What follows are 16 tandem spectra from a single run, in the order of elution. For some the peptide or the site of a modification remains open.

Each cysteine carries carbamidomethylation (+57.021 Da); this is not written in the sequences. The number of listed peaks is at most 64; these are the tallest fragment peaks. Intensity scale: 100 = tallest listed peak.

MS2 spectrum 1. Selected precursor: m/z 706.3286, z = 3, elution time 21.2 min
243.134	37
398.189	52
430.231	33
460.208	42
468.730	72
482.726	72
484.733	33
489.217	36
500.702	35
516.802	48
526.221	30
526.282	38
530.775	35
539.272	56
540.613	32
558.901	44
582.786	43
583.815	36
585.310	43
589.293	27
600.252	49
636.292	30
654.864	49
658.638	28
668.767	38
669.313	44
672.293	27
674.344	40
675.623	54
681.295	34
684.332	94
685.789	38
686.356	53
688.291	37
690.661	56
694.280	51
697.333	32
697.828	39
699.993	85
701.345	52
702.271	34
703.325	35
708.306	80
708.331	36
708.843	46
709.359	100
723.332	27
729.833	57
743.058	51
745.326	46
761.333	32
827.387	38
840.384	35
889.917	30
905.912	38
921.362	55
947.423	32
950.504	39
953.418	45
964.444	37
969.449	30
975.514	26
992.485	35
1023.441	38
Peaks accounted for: y5 = 636.292, y6 +S = 723.332, y8 +ET = 953.418, b2 +LE = 243.134, b7 = 827.387, b8 +H = 964.444, b8²⁺ = 482.726, b9²⁺ +L = 539.272, b10²⁺ +S = 582.786, b12²⁺ +ET = 697.828, y13-NH3²⁺ = 745.326, b8-NH3 = 947.423
Assignment: LEDRPSEHLSETSM(ox)NVEK
Confidence in the match: high

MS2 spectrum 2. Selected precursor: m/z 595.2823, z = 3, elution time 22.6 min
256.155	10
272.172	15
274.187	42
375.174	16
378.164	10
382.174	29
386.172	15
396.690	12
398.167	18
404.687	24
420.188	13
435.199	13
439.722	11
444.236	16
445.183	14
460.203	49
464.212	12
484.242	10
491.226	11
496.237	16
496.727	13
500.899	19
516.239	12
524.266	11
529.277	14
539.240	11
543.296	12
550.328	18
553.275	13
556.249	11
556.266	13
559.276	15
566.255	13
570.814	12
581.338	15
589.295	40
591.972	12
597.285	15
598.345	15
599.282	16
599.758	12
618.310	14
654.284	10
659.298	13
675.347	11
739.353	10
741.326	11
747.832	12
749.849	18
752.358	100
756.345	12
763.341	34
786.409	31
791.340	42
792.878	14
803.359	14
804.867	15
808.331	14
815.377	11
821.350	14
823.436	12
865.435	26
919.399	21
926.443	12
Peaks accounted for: y2 +VR = 274.187, y5 +EAD = 589.295, y6 +Y = 752.358, y7 +I = 865.435, b7 = 654.284, b8 +H = 791.340, b9 +Q = 919.399, b9²⁺ = 460.203, a8 = 763.341
Assignment: SSLHDGGHQIYEADVR
Confidence in the match: high

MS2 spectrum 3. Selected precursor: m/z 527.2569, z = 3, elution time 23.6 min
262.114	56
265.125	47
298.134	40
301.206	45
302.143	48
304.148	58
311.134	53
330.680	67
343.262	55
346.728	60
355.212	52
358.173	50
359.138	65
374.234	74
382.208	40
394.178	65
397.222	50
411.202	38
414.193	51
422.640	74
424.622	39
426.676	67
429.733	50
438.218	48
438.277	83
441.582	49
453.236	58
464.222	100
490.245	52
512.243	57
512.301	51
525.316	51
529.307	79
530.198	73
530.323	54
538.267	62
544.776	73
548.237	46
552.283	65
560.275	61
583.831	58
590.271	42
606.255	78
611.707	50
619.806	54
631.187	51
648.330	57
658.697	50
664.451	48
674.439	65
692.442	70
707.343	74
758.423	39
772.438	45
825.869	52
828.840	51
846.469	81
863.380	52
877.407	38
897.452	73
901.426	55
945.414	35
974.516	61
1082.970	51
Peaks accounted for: y4 = 374.234, y6²⁺ +KV = 301.206, y9 +EED = 974.516, y10²⁺ +E = 552.283, b2 +FN = 262.114, b5 +NTE = 606.255, b3-NH3 = 359.138
Assignment: FNNTEEEDKVGGLK
Confidence in the match: high

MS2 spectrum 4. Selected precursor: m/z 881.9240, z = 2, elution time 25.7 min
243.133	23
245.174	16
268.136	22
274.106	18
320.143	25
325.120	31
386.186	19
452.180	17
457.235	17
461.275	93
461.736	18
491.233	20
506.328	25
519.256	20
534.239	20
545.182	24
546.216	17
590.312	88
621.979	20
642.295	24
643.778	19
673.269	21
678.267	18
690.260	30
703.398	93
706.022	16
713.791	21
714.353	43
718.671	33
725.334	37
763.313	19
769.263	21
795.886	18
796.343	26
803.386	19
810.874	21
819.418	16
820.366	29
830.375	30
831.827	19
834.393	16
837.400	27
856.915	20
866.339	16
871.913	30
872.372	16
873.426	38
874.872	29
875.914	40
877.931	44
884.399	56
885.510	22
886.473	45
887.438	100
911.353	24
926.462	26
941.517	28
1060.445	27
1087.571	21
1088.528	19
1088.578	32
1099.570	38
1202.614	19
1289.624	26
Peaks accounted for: y4 = 461.275, y5 +E = 590.312, y6 +L = 703.398, y9 +QQQ = 1087.571, y10 +D = 1202.614, y11 +S = 1289.624, b2 +LE = 243.133, b10 = 1060.445, y8-H2O = 941.517, precursor-NH3²⁺ = 873.426
Assignment: LEGSSSDQQQLETNVK
Confidence in the match: high

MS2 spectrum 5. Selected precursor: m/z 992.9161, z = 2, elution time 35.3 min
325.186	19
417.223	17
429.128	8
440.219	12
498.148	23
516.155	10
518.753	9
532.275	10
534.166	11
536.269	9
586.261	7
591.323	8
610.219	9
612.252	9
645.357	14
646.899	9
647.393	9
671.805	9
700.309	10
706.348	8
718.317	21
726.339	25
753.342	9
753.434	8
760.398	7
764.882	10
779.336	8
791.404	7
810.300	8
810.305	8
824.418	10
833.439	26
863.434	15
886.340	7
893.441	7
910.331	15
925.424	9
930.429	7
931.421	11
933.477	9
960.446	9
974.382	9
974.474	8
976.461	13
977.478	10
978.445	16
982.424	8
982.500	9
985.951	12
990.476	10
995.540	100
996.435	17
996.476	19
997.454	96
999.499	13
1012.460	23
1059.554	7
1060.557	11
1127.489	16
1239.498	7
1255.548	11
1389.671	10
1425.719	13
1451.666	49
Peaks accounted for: y4 = 536.269, y7 +PEY = 925.424, y8 +S = 1012.460, y9 +D = 1127.489, y10 +Q = 1255.548, y12 +PV = 1451.666, y12²⁺ = 726.339, b5 = 534.166, b4-H2O = 429.128, b5-H2O = 516.155
Assignment: EDDSSPVQDSPEYEYPK
Confidence in the match: high

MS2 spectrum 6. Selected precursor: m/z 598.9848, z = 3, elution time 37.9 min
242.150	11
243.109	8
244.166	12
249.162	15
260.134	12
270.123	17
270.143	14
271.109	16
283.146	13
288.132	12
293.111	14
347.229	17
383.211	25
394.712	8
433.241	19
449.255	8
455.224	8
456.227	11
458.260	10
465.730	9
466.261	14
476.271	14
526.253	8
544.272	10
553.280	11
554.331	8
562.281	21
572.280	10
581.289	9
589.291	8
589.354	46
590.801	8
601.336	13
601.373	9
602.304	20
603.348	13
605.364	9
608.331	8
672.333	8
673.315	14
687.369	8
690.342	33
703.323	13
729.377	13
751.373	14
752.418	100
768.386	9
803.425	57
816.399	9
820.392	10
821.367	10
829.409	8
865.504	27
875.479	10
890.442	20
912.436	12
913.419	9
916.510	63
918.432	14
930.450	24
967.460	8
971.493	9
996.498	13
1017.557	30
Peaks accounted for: y3 +SLK = 347.229, y4 +E = 476.271, y5 +L = 589.354, y6 +Y = 752.418, y7 +I = 865.504, b6 = 729.377, b7 +S = 816.399, b8 +N = 930.450, b8²⁺ = 465.730, b13²⁺ = 768.386, y4-H2O = 458.260, b8-H2O = 912.436, b8-NH3 = 913.419
Assignment: KKEDDISNIYLESLK
Confidence in the match: very high

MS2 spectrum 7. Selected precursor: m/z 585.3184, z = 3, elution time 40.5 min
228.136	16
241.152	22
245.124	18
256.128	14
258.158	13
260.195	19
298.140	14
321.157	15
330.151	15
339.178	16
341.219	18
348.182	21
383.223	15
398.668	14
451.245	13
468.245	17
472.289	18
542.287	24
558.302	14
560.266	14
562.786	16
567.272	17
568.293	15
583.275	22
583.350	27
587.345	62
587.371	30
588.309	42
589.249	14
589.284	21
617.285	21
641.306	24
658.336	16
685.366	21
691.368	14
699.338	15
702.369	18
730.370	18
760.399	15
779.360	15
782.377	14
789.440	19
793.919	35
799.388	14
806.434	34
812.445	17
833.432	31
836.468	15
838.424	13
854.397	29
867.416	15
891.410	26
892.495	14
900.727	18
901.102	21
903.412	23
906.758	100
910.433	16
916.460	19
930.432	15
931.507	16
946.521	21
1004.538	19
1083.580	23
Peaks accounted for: y2 +LK = 260.195, y9 = 833.432, y10 +L = 946.521, y11 +H = 1083.580, y11²⁺ = 542.287, y17²⁺ = 806.434
Assignment: AAAGLSVTHLGDSVSAGLK
Confidence in the match: high

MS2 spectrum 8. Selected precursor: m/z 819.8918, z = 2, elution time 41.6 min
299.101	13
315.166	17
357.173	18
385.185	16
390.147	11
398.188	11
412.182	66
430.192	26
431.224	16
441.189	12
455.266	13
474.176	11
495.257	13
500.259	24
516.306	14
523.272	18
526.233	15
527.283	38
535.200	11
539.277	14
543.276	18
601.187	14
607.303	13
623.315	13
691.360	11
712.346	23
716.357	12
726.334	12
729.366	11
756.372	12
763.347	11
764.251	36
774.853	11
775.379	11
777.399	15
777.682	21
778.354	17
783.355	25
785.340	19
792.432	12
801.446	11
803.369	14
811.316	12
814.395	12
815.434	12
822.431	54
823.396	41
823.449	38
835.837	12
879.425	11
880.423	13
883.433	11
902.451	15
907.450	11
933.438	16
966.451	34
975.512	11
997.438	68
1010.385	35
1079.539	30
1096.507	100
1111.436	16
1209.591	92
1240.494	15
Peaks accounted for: y4 = 495.257, y5 +Q = 623.315, y8 +DVC = 997.438, y9 +V = 1096.507, y10 +I = 1209.591, b4 = 430.192, b5 +I = 543.276, b3-H2O = 299.101, b4-H2O = 412.182, internal CQGQ = 474.176
Assignment: NDSIIVDVCQGQYK
Confidence in the match: high

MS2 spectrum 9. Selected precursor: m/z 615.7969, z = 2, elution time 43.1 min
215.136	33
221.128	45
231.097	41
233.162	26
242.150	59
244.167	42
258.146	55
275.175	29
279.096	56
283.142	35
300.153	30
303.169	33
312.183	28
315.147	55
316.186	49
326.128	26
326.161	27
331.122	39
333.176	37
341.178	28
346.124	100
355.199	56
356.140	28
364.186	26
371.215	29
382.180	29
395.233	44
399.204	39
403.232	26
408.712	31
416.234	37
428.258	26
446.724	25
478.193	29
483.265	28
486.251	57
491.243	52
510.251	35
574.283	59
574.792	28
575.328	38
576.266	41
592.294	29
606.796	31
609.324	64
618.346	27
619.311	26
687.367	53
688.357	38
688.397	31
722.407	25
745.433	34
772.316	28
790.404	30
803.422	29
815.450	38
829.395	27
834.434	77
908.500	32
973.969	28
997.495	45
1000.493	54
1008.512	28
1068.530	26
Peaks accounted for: y3 +TFK = 395.233, y4 +D = 510.251, y5 +V = 609.324, y6 +I = 722.407, y8 +DY = 1000.493, b2 +TE = 231.097, b3 +D = 346.124, y5-NH3 = 592.294, precursor-H2O²⁺ = 606.796
Assignment: TEDYIVDTFK
Confidence in the match: very high

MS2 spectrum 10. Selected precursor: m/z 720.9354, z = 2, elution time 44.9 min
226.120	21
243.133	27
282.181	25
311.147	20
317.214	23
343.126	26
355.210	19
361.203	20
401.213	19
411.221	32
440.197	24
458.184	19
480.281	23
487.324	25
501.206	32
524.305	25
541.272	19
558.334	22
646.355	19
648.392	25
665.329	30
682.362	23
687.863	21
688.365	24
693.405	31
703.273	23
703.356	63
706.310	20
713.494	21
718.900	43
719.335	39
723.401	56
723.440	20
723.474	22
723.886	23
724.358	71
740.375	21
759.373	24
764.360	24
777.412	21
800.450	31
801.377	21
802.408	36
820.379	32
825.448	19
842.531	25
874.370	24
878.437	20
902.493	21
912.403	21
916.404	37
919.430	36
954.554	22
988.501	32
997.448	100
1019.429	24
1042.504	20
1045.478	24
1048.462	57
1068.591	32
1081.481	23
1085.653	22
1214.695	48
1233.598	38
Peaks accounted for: y4 = 487.324, y6 +II = 713.494, y7 +E = 842.531, y9 +DK = 1085.653, y10 +E = 1214.695, b8 = 954.554
Assignment: LLEDKEIILNLK
Confidence in the match: high

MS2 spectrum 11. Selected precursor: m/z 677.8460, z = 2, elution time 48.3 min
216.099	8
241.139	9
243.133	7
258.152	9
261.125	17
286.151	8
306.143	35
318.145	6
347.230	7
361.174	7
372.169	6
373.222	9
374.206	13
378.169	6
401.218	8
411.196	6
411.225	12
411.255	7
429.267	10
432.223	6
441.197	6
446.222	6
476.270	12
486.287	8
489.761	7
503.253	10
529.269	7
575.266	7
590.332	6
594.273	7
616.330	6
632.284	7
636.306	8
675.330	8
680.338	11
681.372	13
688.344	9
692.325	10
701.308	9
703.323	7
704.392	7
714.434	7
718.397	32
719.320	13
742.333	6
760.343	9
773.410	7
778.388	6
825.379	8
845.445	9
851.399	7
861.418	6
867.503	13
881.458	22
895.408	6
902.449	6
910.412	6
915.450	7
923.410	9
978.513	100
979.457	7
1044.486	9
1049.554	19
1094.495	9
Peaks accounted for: y3 +SLK = 347.230, y4 +E = 476.270, y6 +LE = 718.397, y7 +Y = 881.458, y8 +P = 978.513, y8²⁺ = 489.761, y9 +A = 1049.554, b3 +SAF = 306.143, y7-H2O²⁺ = 432.223, b8-H2O = 861.418, internal PYL = 374.206, internal PYLEES = 719.320
Assignment: SAFAPYLEESLK
Confidence in the match: very high

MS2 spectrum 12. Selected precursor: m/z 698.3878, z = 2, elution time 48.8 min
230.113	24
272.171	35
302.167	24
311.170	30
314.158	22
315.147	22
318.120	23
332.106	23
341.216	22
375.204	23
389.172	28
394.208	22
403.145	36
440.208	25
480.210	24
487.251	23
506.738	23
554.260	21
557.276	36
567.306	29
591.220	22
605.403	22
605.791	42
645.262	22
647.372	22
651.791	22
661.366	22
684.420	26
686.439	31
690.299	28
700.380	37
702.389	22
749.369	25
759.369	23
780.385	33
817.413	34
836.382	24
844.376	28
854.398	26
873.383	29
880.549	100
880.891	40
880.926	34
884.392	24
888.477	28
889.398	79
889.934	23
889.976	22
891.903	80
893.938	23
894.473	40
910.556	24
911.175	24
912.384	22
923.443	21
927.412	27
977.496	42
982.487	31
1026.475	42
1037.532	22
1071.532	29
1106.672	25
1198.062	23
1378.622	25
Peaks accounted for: y6 = 686.439, y8 +PP = 880.549, b3 +DSE = 332.106, b4 +A = 403.145, b9 = 894.473
Assignment: DSEAIPPAIIIEK
Confidence in the match: high

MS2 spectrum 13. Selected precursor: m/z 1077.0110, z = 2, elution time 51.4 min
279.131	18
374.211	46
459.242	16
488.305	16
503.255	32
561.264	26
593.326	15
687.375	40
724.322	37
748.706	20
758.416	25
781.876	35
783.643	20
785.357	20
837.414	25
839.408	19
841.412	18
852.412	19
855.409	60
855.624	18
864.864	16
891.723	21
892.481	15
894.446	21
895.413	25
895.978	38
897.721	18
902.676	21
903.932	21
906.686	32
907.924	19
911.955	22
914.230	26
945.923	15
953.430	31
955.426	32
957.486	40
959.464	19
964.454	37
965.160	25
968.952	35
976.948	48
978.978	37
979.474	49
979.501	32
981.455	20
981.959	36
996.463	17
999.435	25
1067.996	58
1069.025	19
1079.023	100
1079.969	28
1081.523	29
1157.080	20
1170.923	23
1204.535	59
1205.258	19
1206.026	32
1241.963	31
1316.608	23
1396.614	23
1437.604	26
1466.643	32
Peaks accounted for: y3 +AQR = 374.211, y4 +E = 503.255, y6 +AL = 687.375, y7 +A = 758.416, y12 = 1316.608, b5 = 561.264, b6 +Y = 724.322, b7 +I = 837.414, b13 = 1466.643, y15-H2O²⁺ = 852.412, precursor-H2O²⁺ = 1067.996
Assignment: VANFEYIDENEAAALEAQR
Confidence in the match: high

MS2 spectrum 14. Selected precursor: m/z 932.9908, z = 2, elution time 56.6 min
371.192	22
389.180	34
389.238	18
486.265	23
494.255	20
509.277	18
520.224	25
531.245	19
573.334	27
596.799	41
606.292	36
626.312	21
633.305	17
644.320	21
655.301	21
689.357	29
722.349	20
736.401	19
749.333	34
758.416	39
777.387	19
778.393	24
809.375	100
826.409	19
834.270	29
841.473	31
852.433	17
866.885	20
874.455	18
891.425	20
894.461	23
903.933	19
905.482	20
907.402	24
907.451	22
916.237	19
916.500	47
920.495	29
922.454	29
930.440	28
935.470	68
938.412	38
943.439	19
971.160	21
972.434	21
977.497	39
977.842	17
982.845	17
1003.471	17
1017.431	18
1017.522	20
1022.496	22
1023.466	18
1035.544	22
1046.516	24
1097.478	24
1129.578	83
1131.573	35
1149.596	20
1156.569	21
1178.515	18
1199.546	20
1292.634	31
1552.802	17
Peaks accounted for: y10 = 1129.578, y11 +Y = 1292.634, y13 +LF = 1552.802, b5 = 573.334, b6 +Y = 736.401, b9-NH3 = 1017.522
Assignment: AQILFYPNSVDVETIR
Confidence in the match: low

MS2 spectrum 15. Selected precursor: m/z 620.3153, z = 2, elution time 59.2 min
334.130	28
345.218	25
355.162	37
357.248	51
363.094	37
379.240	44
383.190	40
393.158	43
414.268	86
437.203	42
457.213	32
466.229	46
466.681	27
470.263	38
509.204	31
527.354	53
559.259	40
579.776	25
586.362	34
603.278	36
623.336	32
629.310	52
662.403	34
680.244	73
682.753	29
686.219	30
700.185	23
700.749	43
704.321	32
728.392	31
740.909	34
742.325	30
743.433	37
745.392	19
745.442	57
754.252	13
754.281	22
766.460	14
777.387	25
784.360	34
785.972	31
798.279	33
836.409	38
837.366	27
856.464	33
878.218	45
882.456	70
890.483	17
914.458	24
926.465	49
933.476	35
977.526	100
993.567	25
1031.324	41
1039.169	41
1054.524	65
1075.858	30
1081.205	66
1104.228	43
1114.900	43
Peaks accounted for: y3 +PLK = 357.248, y4 +G = 414.268, y5 +I = 527.354, y7 +TD = 743.433, y8 +F = 890.483, y9 +S = 977.526
Assignment: DFSFTDIGPLK
Confidence in the match: high

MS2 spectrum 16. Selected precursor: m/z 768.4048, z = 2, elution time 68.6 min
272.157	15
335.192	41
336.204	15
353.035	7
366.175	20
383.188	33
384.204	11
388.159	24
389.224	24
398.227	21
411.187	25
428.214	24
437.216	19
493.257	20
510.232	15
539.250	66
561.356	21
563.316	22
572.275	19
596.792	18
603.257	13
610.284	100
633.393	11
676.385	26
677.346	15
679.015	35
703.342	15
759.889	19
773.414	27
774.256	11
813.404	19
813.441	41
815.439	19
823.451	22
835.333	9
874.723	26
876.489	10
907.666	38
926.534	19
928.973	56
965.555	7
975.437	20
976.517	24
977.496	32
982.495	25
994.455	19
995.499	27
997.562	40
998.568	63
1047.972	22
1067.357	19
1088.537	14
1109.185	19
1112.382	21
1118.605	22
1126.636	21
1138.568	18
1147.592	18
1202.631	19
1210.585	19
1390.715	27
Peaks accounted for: y3 +TSK = 335.192, y5 +LI = 561.356, y6 +D = 676.385, y7 +H = 813.441, y8 +L = 926.534, y9 +A = 997.562, y10²⁺ +Q = 563.316, b4 = 411.187, b5 +Q = 539.250, b6 +A = 610.284, b9 +LHD = 975.437, b10 +L = 1088.537, y7-H2O²⁺ = 398.227, precursor-NH3²⁺ = 759.889, internal LHD = 366.175, internal DALQ = 428.214, internal ALHD = 437.216
Assignment: (pyro)-QDALQALHDLITSK
Confidence in the match: very high

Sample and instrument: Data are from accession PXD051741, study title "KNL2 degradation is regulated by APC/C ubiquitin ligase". The material is from Arabidopsis thaliana. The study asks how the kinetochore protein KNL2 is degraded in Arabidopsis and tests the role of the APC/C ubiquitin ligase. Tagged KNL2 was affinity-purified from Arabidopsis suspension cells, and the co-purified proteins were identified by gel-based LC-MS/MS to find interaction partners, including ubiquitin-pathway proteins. GS-tagged KNL2 was affinity-purified on IgG magnetic beads from PSB-D cell extracts, separated by SDS-PAGE, and the gel lanes were sliced and digested in-gel with trypsin. Peptides were run on a C18 nanoLC coupled to a maXis plus UHR-QTOF with DDA and CID. The sample: extract: IgG bead affinity purification, in-gel tryptic digest. The protease used was trypsin. Recorded on maXis.